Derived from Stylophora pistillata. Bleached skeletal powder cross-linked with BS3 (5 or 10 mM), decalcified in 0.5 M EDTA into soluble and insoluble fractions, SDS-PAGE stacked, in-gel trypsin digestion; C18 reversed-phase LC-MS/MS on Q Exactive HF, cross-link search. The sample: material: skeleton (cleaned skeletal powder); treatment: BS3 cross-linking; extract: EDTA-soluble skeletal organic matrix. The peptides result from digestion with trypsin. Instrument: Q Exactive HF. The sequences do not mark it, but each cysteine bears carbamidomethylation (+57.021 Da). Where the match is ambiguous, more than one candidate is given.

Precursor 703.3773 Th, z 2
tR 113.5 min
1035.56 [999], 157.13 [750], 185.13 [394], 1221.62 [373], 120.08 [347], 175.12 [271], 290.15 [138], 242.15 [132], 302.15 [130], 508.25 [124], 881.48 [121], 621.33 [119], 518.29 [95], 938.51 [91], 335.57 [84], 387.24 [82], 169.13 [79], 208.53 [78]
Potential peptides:
1. AIGEPGFLIFAN(deam)R (prob. 99%)
PTMs: deamidation on N12
Formula: C66H100N16O18
Calculated monoisotopic mass: 1404.7402 Da
Mass error: -0.1 ppm
Cleavages seen: 9 of 12
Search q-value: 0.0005
Precursor neutral mass: 1404.740 Da
Matched peaks: {"y9": 1035.56, "a2": 157.13, "b2": 185.13, "y11": 1221.62, "F immonium": 120.08, "y1": 175.12, "y2": 290.15, "b3": 242.15, "internal PGF": 302.15, "y4": 508.25, "y7": 881.48, "y5": 621.33, "y9++": 518.29, "y8": 938.51}